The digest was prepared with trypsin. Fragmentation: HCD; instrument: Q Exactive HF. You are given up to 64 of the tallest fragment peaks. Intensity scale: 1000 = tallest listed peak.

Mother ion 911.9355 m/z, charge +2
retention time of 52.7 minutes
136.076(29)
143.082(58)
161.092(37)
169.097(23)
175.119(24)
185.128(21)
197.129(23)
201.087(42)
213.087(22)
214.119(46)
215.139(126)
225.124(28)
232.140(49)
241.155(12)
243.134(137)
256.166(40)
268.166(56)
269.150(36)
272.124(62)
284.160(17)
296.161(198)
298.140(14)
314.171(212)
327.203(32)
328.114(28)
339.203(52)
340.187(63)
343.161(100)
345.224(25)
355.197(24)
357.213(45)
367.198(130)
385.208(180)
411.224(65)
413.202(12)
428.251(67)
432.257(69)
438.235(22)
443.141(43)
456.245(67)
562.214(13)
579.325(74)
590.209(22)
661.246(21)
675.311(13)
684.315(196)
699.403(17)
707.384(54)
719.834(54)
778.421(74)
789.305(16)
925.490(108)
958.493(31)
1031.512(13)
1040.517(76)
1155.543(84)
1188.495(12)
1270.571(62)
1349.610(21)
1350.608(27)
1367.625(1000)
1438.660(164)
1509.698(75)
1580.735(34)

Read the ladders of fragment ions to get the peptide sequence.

With a charge of 2+, the precursor at m/z 911.9355 amounts to 1821.856 Da as a neutral molecule.

The y series is read from the C-terminus and starts from water plus a proton (19.018):
y1 175.119: +156.101 = R
y2 232.140: +57.021 = G
y3 345.224: +113.084 = L/I
y4 432.257: +87.033 = S
y5 579.325: +147.068 = F
y6 707.384: +128.059 = Q
y7 778.421: +71.037 = A
y8 925.490: +147.069 = F
y9 1040.517: +115.027 = D
y10 1155.543: +115.026 = D
y11 1270.571: +115.028 = D
y12 1367.625: +97.054 = P
y13 1438.660: +71.035 = A
y14 1509.698: +71.038 = A
y15 1580.735: +71.037 = A
From the final y ion to the whole peptide (MH+): 242.13 = a mass that would fit E + L/I, or K + N

Starting from a proton (1.007), the b series reads from the N-terminus:
b2 243.134: +242.127 = a mass that would fit E + L/I, or K + N
b3 314.171: +71.037 = A
b4 385.208: +71.037 = A
b5 456.245: +71.037 = A

So far the sequence reads (242.127 Da)AAAPDDDFAQFSLGR, with masses in place of the unread parts. Read L as L or I.

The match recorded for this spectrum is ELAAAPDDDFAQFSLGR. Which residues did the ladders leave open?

242.127 Da is EL, whose residues add up to 242.127.
The whole peptide comes to 1821.853 Da, against 1821.856 measured.

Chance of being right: 99%
Annotation:
mz,ion
143.082,AA internal
169.097,AP internal
175.119,y1
185.128,LA internal
213.087,PD internal
214.119,AAA internal
215.139,a2
225.124,b2-H2O
232.140,y2
243.134,b2
256.166,LAA internal
296.161,b3-H2O
314.171,b3
327.203,LAAA internal
328.114,PDD internal
345.224,y3
357.213,a4
367.198,b4-H2O
385.208,b4
428.251,a5
432.257,y4
438.235,b5-H2O
443.141,PDDD internal
456.245,b5
579.325,y5
590.209,PDDDF internal
661.246,PDDDFA internal
675.311,y12-H2O++
684.315,y12++
707.384,y6
719.834,y13++
778.421,y7
925.490,y8
1040.517,y9
1155.543,y10
1270.571,y11
1349.610,y12-H2O
1350.608,y12-NH3
1367.625,y12
1438.660,y13
1509.698,y14
1580.735,y15